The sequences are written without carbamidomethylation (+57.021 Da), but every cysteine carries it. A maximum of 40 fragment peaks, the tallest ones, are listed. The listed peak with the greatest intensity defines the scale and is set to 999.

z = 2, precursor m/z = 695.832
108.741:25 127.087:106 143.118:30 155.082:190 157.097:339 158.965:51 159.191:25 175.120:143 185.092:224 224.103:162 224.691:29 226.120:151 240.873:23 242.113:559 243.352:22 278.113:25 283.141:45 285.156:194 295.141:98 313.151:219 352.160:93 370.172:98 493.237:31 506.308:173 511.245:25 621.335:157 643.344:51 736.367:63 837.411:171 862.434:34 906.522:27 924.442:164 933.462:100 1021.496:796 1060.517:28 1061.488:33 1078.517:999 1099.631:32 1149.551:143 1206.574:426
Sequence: SPGAGPSTDDFLAR
Reliability: 99%
PTMs: none
Elemental formula: C59H91N17O22
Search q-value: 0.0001
Stretches of unproven order: S1-P2, F11-A13
What each peak is:
int(PG-CO) 127.09
int(PG) 155.08
a2 157.10
y1 175.12
b2 185.09
b3-H2O 224.10
int(PGA) 226.12
b3 242.11
int(PGAG) 283.14
a4 285.16
b4-H2O 295.14
b4 313.15
b5-H2O 352.16
b5 370.17
y4 506.31
y9^2 511.25
y5 621.34
y6 736.37
y7 837.41
y8 924.44
y9 1021.50
y10-NH3 1061.49
y10 1078.52
y11 1149.55
y12 1206.57

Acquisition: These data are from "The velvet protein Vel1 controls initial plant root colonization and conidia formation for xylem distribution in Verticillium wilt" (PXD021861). Taxon: Verticillium dahliae JR2. The sample: strain: JR2; material: mycelium; medium: potato dextrose medium; time: 72 h growth; extract: GFP-Trap affinity pull-down. Enzymatic digestion was performed using trypsin. Instrument used: Q Exactive HF. Multiply charged fragments may be listed at their singly charged m/z, since the data were charge-deconvoluted.